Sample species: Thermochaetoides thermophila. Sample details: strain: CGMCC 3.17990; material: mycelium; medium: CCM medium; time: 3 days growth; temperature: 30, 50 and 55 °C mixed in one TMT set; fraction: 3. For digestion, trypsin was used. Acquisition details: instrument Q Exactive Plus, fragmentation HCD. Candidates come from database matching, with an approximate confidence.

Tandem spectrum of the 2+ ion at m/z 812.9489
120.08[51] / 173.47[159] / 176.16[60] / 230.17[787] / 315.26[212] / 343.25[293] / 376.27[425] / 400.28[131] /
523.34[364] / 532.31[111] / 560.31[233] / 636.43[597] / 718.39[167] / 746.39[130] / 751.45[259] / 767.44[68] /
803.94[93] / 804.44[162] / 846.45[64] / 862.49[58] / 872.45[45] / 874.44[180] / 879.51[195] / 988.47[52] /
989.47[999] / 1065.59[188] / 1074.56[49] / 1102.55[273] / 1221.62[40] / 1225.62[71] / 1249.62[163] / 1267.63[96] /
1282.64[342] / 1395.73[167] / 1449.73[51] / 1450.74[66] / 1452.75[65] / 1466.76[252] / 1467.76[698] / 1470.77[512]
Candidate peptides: {"(tmt)-LGC(cam)WQDIFK(tmt)": "confident"}
Molecular formula: C70[13C]8H119N15[15N]2O18S; Calculated mass: 1623.8849 Da; Intensity explained: 74%; Bond coverage: 8 of 8; From protein: FAD-binding domain-containing protein (CTHT_0033290, G0S5K6); Location: 62-70; Organism: Chaetomium thermophilum; Measured neutral mass: 1623.883 Da; Order not fixed by the main ion series: none
What each peak is:
120.08  imm F
230.17  cleaved tag
315.26  a1
343.25  b1
376.27  y1
400.28  b2
523.34  y2
532.31  a3
560.31  b3
636.43  y3
718.39  a4
746.39  b4
751.45  y4
803.94  parent-18^2
804.44  parent-17^2
846.45  a5
862.49  y5-17
874.44  b5
879.51  y5
989.47  b6
1065.59  y6
1074.56  a7
1102.55  b7
1221.62  a8
1225.62  y7
1249.62  b8
1282.64  y8